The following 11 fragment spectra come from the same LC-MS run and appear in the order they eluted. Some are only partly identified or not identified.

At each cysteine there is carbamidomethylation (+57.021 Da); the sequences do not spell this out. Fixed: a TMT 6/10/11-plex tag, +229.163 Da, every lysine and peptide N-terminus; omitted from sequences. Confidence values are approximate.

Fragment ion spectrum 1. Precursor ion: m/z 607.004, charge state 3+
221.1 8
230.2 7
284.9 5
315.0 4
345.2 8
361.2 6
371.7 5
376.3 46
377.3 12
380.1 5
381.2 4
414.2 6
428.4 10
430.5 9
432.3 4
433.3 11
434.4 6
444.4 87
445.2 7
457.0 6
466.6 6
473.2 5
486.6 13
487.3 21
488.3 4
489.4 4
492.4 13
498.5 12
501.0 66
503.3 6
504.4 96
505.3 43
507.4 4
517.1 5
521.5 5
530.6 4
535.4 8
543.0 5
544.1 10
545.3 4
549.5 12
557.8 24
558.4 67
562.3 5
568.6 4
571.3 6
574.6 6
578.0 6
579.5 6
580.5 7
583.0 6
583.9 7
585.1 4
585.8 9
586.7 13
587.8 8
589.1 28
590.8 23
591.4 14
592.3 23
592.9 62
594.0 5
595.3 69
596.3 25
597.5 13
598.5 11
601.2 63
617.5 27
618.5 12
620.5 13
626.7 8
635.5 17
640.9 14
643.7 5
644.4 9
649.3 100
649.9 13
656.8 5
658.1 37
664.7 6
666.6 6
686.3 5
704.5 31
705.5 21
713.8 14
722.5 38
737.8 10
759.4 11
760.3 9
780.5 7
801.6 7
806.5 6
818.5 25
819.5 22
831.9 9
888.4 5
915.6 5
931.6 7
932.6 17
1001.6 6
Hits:
* DNHYQINSIQK isolated at M+1 (99%)
Interpreted peaks:
376.3 → y1
504.4 → y2
617.5 → y3
704.5 → y4
818.5 → y5
931.6 → y6
345.2 → b1
759.4 → b4
444.4 → b5(2+)
501.0 → b6(2+)
557.8 → b7(2+)
658.1 → b9(2+)
487.3 → y2-NH3
592.3 → b8-H2O(2+)
377.3 → y1+i
488.3 → y2-NH3+i
505.3 → y2+i
618.5 → y3+i

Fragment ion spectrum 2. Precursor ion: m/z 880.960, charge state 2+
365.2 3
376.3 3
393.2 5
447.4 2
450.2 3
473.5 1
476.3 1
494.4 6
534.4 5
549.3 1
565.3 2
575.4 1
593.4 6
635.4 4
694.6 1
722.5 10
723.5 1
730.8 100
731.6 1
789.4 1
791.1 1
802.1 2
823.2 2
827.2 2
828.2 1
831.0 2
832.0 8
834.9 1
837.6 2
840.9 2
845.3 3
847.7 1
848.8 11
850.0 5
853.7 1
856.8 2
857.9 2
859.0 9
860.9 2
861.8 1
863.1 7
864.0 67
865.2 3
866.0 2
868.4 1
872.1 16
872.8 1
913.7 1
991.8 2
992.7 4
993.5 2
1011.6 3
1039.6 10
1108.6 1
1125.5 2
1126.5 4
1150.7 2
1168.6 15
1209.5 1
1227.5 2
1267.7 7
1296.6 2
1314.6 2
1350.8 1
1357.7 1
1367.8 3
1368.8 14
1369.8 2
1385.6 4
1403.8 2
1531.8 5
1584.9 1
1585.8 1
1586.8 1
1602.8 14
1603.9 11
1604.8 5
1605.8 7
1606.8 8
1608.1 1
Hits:
* YTVEN(-nh3)GYSTSAK (65%)
Interpreted peaks:
376.3 → y1
447.4 → y2
534.4 → y3
635.4 → y4
1039.6 → y8
1168.6 → y9
1267.7 → y10
1368.8 → y11
393.2 → b1
494.4 → b2
593.4 → b3
1126.5 → b8
1227.5 → b9
1314.6 → b10
1385.6 → b11
1150.7 → y9-H2O
1296.6 → b10-H2O
1367.8 → b11-H2O
365.2 → a1
565.3 → a3
1011.6 → a7
722.5 → b4 or y5
872.1 → precursor-H2O(2+)
1369.8 → y11+i

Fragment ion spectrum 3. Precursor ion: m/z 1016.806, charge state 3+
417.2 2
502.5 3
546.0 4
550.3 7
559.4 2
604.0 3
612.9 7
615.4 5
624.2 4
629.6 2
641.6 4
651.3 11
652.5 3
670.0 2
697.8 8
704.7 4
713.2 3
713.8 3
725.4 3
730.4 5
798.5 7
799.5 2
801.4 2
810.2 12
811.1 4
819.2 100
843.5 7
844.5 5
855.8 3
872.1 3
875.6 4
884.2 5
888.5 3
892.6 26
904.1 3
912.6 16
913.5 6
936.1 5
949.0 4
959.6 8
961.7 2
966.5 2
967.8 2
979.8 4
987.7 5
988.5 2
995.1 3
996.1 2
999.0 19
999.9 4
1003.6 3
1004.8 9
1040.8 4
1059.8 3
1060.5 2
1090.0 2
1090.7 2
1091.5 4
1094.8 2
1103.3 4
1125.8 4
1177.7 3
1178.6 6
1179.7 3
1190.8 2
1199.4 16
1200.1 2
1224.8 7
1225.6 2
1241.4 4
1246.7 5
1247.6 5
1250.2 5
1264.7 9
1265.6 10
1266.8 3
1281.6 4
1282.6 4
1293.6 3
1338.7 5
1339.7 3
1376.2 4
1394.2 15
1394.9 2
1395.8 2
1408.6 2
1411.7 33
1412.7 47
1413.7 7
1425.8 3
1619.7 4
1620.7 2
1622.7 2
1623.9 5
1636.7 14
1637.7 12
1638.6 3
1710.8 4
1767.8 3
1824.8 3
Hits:
* TVENGLCSSSFPN(deam)SGGPSQNFTSNSSR (85%)
Interpreted peaks:
550.3 → y5
651.3 → y6
798.5 → y7
912.6 → y8
1281.6 → y12
1338.7 → y13
670.0 → y13(2+)
1425.8 → y14
819.2 → y16(2+)
892.6 → y17(2+)
559.4 → b3
730.4 → b5
843.5 → b6
1003.6 → b7
1090.7 → b8
1177.7 → b9
1264.7 → b10
1411.7 → b11
1623.9 → b13
1710.8 → b14
1824.8 → b16
1004.8 → b18(2+)
1199.4 → b21(2+)
1250.2 → b22(2+)
1394.2 → b25(2+)
1246.7 → b10-H2O
1247.6 → b10-NH3
652.5 → y6+i
799.5 → y7+i
913.5 → y8+i
1282.6 → y12+i
1339.7 → y13+i

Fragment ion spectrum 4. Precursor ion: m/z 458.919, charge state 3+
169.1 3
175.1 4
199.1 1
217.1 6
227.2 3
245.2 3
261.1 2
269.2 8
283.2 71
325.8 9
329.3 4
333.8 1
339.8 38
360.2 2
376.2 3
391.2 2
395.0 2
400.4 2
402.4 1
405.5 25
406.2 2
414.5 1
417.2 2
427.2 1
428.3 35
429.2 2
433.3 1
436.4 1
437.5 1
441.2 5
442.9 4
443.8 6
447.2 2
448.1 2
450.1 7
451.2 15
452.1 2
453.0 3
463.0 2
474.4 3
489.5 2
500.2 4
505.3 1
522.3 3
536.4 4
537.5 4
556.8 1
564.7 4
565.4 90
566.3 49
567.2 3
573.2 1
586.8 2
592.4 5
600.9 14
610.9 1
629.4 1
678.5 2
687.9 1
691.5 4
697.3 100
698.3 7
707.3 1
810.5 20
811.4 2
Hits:
* VVHIMDFQ(deam)R (98%)
Interpreted peaks:
175.1 → y1
451.2 → y3
697.3 → y5
810.5 → y6
474.4 → y7(2+)
329.3 → b1
428.3 → b2
565.4 → b3
283.2 → b3(2+)
678.5 → b4
339.8 → b4(2+)
536.4 → b7(2+)
600.9 → b8(2+)
400.4 → a2
405.5 → b5(2+) or y6(2+)
429.2 → b2+i
452.1 → y3+i
698.3 → y5+i
811.4 → y6+i

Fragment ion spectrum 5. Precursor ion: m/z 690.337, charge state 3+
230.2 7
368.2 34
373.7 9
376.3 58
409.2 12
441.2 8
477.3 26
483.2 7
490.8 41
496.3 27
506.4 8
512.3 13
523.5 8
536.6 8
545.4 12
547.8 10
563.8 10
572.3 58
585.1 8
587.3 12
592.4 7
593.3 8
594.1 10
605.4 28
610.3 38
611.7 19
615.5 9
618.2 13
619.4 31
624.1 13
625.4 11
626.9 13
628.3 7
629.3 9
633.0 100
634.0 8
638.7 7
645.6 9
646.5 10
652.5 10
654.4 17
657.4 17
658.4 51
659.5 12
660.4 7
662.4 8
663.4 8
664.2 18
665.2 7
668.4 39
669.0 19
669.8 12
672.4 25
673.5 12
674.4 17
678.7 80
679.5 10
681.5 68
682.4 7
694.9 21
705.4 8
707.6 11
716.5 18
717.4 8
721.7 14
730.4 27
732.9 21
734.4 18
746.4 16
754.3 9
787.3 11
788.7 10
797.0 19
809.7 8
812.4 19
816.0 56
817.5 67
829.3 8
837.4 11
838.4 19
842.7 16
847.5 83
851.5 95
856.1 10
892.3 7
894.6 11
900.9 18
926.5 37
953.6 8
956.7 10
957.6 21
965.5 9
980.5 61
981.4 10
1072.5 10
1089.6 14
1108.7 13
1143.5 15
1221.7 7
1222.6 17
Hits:
* DSNSLAYYNMANGAVIH (99%)
Interpreted peaks:
368.2 → y3
496.3 → y5
610.3 → y6
681.5 → y7
812.4 → y8
926.5 → y9
1089.6 → y10
545.4 → y10(2+)
626.9 → y11(2+)
662.4 → y12(2+)
746.4 → b5
817.5 → b6
980.5 → b7
490.8 → b7(2+)
1143.5 → b8
572.3 → b8(2+)
629.3 → b9(2+)
694.9 → b10(2+)
730.4 → b11(2+)
787.3 → b12(2+)
816.0 → b13(2+)
851.5 → b14(2+)
900.9 → b15(2+)
957.6 → b16(2+)
592.4 → y6-H2O
593.3 → y6-NH3
663.4 → y7-H2O
605.4 → a4
682.4 → y7+i
981.4 → b7+i

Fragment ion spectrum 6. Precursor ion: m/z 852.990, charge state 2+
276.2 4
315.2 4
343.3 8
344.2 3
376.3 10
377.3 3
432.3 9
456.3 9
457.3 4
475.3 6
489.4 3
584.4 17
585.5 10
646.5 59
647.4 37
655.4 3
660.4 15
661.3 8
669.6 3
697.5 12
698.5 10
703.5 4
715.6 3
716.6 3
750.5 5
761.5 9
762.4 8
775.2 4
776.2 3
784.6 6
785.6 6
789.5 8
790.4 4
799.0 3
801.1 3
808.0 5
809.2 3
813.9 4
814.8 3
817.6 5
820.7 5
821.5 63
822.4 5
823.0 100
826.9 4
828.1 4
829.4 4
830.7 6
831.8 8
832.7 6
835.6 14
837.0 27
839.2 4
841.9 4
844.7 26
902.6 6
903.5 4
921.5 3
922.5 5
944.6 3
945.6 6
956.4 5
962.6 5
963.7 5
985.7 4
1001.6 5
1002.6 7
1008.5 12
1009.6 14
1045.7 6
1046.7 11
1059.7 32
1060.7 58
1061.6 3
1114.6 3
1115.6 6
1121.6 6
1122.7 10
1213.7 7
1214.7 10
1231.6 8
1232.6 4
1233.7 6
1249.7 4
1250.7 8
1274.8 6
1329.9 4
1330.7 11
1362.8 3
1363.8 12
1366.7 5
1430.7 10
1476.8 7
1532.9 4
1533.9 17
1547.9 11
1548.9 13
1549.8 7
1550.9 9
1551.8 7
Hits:
* LLQLSCN(deam)GNVK (98%)
Interpreted peaks:
376.3 → y1
475.3 → y2
646.5 → y4
761.5 → y5
921.5 → y6
1008.5 → y7
1121.6 → y8
1249.7 → y9
1362.8 → y10
343.3 → b1
456.3 → b2
584.4 → b3
697.5 → b4
784.6 → b5
944.6 → b6
1059.7 → b7
1329.9 → b10
1231.6 → y9-H2O
1213.7 → b9-NH3
315.2 → a1
669.6 → a4
377.3 → y1+i

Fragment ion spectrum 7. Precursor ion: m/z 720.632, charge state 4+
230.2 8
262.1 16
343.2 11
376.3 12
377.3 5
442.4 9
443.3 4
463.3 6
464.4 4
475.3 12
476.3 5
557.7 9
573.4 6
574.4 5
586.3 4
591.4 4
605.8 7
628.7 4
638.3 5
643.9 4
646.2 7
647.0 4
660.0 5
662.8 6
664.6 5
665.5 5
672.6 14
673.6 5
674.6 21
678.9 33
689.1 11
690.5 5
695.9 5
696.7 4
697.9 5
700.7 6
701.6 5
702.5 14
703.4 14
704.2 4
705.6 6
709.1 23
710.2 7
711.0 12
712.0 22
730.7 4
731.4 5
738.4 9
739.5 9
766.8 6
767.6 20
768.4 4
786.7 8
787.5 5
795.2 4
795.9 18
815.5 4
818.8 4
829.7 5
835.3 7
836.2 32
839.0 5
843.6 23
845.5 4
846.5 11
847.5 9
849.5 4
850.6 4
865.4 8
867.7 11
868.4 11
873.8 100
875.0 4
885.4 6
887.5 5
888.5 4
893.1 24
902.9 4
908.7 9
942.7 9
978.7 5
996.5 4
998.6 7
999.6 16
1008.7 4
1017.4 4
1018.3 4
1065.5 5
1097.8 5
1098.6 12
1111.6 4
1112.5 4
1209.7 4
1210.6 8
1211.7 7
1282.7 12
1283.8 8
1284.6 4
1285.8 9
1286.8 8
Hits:
* ISSNSFMNVHLESKPVICDSR isolated at M+1 (55%)
* ISSNSFMN(deam)VHLESKPVICDSR (40%)
The extra dalton could be deamidation or an isotope peak.
Interpreted peaks (best match):
262.1 → y2
846.5 → y7
343.2 → b1
865.4 → b6
996.5 → b7
1209.7 → b9
1065.5 → b15(2+)

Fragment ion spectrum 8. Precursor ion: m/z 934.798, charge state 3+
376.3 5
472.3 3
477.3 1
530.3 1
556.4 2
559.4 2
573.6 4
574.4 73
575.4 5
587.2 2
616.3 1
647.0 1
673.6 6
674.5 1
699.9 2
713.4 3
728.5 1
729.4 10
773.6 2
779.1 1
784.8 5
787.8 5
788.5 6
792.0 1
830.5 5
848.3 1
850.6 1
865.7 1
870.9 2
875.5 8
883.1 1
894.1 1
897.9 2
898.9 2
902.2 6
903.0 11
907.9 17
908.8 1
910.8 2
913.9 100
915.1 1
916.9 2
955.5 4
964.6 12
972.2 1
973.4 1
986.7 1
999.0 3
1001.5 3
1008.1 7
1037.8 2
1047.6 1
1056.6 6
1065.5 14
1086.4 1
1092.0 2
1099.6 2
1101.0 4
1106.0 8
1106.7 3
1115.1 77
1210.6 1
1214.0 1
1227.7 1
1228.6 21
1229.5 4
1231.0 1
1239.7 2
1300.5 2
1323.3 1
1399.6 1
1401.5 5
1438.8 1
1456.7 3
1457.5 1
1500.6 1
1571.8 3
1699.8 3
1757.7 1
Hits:
* LESGLTN(-nh3)GDEPMDQDLSDVPTK (65%)
Interpreted peaks:
376.3 → y1
574.4 → y3
673.6 → y4
788.5 → y5
875.5 → y6
787.8 → y12(2+)
472.3 → b2
729.4 → b5
830.5 → b6
1228.6 → b10
1456.7 → b12
1571.8 → b13
1699.8 → b14
907.9 → b15(2+)
964.6 → b16(2+)
1008.1 → b17(2+)
1065.5 → b18(2+)
1115.1 → b19(2+)
955.5 → b16-H2O(2+)
999.0 → b17-H2O(2+)
1056.6 → b18-H2O(2+)
1106.0 → b19-H2O(2+)
575.4 → y3+i
674.5 → y4+i
1229.5 → b10+i
1457.5 → b12+i

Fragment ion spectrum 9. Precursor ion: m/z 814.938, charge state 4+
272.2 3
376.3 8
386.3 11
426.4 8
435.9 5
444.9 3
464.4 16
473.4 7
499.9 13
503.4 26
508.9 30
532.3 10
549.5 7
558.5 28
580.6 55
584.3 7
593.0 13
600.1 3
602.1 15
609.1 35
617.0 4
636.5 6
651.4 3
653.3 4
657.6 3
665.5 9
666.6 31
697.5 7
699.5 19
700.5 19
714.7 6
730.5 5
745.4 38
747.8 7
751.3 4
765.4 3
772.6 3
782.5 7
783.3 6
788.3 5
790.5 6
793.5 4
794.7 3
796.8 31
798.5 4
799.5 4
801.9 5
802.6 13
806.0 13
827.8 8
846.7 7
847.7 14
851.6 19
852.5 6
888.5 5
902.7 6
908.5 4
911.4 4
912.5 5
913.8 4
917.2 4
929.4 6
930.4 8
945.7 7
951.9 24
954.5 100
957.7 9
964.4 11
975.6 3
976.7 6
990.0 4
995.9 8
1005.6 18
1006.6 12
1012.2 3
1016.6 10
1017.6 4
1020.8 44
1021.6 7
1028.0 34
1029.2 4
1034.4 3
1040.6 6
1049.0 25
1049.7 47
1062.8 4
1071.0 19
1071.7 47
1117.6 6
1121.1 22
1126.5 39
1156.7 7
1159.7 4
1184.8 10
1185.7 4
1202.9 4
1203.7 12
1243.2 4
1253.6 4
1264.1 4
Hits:
* GMNPTGTGAVSFPRPGGLLGPGPGPGPTLNPR isolated at M+1 (99%)
Interpreted peaks:
272.2 → y2
386.3 → y3
697.5 → y6
851.6 → y8
908.5 → y9
1005.6 → y10
503.4 → y10(2+)
1159.7 → y12
580.6 → y12(2+)
609.1 → y13(2+)
665.5 → y14(2+)
954.5 → y20(2+)
1028.0 → y21(2+)
1071.0 → y22(2+)
1121.1 → y23(2+)
1184.8 → y25(2+)
532.3 → b3
888.5 → b7
1016.6 → b9
508.9 → b9(2+)
558.5 → b10(2+)
602.1 → b11(2+)
964.4 → b18(2+)
1020.8 → b19(2+)
1049.0 → b20(2+)
1126.5 → b22(2+)
852.5 → y8+i
1006.6 → y10+i
1017.6 → b9+i

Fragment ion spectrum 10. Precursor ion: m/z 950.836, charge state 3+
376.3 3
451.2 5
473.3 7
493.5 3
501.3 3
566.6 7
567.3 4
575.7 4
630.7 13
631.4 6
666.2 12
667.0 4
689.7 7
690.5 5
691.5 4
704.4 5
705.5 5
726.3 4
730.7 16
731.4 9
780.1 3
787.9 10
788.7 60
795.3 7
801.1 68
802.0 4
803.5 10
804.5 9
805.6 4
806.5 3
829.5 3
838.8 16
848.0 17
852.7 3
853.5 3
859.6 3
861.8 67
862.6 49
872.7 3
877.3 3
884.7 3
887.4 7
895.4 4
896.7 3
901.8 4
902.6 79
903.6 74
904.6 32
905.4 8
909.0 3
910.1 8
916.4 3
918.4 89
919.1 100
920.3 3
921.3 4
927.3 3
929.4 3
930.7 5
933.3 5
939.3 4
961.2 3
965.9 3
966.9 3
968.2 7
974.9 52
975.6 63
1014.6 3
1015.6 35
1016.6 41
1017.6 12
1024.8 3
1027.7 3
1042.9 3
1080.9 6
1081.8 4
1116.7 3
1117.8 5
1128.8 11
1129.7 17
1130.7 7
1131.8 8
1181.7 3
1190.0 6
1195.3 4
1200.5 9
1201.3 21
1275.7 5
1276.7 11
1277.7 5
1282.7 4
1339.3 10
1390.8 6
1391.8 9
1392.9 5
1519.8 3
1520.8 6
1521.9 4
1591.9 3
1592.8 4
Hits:
* HSLHVSLQ(deam)QAEDFILPDTTEALR (55%)
* HSLHVSLQQ(deam)AEDFILPDTTEALR (35%)
Positional isomers that this scan does not fully resolve.
Interpreted peaks (best match):
902.6 → y8
1015.6 → y9
1128.8 → y10
1275.7 → y11
1390.8 → y12
1519.8 → y13
1024.8 → y18(2+)
704.4 → b4
803.5 → b5
730.7 → b11(2+)
788.7 → b12(2+)
861.8 → b13(2+)
918.4 → b14(2+)
974.9 → b15(2+)
1131.8 → b18(2+)

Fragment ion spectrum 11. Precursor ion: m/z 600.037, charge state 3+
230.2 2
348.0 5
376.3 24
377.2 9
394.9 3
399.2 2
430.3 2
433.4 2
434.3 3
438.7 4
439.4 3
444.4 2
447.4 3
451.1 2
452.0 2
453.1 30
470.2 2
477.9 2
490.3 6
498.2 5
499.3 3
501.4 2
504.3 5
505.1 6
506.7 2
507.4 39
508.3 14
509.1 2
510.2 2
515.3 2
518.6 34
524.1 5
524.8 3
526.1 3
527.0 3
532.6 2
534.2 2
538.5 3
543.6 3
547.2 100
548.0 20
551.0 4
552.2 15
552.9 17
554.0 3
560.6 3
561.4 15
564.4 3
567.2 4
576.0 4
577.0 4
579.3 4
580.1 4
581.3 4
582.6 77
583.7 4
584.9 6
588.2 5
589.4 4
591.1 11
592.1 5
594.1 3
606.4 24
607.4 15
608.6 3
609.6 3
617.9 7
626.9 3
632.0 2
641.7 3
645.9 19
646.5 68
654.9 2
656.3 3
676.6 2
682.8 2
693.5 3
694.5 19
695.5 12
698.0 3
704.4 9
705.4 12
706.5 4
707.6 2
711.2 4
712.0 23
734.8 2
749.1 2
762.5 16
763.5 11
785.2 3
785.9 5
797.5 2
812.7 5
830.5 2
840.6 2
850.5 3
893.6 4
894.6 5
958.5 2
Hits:
* TLHLPIMGVVMK isolated at M+1 (99%)
Interpreted peaks:
376.3 → y1
507.4 → y2
606.4 → y3
705.4 → y4
762.5 → y5
893.6 → y6
552.2 → y8(2+)
444.4 → b2
694.5 → b4
453.1 → b6(2+)
518.6 → b7(2+)
547.2 → b8(2+)
645.9 → b10(2+)
377.2 → y1+i
508.3 → y2+i
706.5 → y4+i

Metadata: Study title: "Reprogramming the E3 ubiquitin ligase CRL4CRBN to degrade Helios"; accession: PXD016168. Organism(s): Homo sapiens. Sample details: run type: fraction series; strain: Jurkat; material: cells; health: T-cell acute lymphoblastic leukemia cell line; time: 4 hours; tmt channels: vehicle (DMSO) x3, ALV1 1 µM, ALV2 1 µM; fraction: 8. The protease here was trypsin. Tandem mass spectra were obtained on Orbitrap Fusion Lumos by means of CID fragmentation. MS2 resolution: low (0.5 m/z tolerance).